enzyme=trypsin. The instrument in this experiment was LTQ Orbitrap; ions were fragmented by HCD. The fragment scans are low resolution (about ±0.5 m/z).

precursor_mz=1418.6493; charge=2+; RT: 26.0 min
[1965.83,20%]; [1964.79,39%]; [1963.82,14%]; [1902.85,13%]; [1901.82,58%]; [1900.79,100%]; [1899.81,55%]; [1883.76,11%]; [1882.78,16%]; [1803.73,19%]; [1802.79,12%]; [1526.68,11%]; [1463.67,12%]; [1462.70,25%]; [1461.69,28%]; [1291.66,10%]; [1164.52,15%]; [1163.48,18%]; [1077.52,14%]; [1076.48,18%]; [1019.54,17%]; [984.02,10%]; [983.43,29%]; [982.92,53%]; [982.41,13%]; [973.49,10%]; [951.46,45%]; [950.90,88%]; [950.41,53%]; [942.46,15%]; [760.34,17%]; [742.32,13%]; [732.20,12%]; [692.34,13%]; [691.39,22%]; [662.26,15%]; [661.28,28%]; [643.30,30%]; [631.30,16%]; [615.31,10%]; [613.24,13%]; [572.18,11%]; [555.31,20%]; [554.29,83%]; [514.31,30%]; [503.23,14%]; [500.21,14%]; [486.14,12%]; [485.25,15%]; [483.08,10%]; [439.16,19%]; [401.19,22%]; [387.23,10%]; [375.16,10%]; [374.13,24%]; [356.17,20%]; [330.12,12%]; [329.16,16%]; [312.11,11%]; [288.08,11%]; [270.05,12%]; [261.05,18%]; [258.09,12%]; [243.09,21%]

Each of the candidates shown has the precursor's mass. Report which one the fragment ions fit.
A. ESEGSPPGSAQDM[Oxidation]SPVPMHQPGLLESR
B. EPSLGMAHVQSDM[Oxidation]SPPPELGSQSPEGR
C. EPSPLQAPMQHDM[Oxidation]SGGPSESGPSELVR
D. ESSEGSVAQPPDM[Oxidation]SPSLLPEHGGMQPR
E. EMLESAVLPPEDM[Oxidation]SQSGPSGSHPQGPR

E
b and y ions matched in the spectrum: 0 for A, 3 for B, 3 for C, 0 for D and 14 for E.

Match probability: 0.99
Labelled peaks: 243.09 -> b2-H2O, 261.05 -> b2, 312.11 -> y3-NH3, 329.16 -> y3, 356.17 -> b3-H2O, 374.13 -> b3, 439.16 -> y4-H2O, 485.25 -> b4-H2O, 503.23 -> b4, 554.29 -> y5, 555.31 -> y5 isotope, 572.18 -> b5-H2O, 643.30 -> b6-H2O, 661.28 -> b6, 662.26 -> b6 isotope, 691.39 -> y6, 692.34 -> y6 isotope, 742.32 -> b7-H2O, 760.34 -> b7, 942.46 -> a9, 973.49 -> y19-H2O++, 982.92 -> y19++, 1019.54 -> y10, 1076.48 -> y11, 1077.52 -> y11 isotope, 1163.48 -> y12, 1164.52 -> y12 isotope, 1291.66 -> y13, 1963.82 -> y19